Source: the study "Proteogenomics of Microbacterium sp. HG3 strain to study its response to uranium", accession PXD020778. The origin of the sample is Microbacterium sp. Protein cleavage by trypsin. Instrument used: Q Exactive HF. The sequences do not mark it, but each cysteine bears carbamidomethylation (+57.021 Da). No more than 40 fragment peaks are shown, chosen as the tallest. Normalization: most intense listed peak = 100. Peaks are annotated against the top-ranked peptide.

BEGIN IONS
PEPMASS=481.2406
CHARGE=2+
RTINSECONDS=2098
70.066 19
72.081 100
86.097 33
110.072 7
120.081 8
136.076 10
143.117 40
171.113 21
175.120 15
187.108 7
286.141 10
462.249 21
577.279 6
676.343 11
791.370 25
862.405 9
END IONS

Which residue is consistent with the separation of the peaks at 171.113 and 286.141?
The two peaks differ by 115.028; this matches aspartate (D), residue mass 115.027.

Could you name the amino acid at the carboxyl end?
Arginine, symbol R.

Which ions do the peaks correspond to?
[(175.120, "y(1)"), (462.249, "y(3)"), (577.279, "y(4)"), (676.343, "y(5)"), (791.370, "y(6)"), (862.405, "y(7)"), (171.113, "b(2)"), (286.141, "b(3)"), (143.117, "a(2)"), (72.081, "imm(V)")]

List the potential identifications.
VADVDWTR
Reliability: high